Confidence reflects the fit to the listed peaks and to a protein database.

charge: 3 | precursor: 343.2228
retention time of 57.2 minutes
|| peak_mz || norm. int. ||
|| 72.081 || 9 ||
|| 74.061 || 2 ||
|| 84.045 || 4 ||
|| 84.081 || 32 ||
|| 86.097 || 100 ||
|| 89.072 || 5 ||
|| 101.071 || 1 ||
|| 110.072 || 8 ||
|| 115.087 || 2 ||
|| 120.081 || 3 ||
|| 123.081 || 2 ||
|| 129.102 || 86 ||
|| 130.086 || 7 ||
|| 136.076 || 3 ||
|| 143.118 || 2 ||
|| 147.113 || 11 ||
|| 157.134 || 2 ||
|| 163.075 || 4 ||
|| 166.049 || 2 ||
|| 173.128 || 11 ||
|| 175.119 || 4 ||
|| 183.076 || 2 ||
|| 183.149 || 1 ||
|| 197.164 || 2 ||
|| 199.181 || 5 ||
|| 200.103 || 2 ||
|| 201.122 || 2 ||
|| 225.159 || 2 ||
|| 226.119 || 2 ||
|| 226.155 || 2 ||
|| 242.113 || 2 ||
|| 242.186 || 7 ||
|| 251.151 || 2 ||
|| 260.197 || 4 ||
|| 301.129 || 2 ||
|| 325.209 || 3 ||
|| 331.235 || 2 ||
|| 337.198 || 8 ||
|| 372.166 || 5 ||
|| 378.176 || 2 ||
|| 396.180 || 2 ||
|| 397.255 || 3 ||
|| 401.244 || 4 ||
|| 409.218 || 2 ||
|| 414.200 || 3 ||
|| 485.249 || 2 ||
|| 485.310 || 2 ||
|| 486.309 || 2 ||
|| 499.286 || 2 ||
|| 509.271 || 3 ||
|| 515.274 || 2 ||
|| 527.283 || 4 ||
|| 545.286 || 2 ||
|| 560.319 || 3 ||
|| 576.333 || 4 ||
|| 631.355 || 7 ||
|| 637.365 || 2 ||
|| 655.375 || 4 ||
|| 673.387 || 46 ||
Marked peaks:
74.061,y1^2
84.081,imm K-NH3
86.097,imm L/I
129.102,y1-H2O
130.086,y1-NH3
147.113,y1
199.181,a2
226.155,KP internal
242.113,PGS internal
242.186,y2-H2O
251.151,y5-H2O^2
260.197,y2
331.235,y3
337.198,y7^2
401.244,y8^2
414.200,PGSTA internal
527.283,PGSTAL internal
576.333,y6
655.375,y7-H2O
673.387,y7
Best match: ILKPGSTALK
Confidence in the match: high
Could also be: none in contention
Calculated monoisotopic mass: 1026.6437 Da
Precursor error: +2.8 ppm
Share of listed intensity explained: 74%
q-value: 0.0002
Neutral mass: 1026.647 Da

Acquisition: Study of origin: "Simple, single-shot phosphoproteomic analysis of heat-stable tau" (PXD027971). Species listed for the study: Macaca mulatta and Rattus norvegicus. Sample details: material: dorsolateral prefrontal cortex; time: 25.3 years of age; age group: aged; extract: heat-stable fraction, total lysate (unenriched). For digestion, trypsin was used. The mass spectrometer used for acquisition was Q Exactive.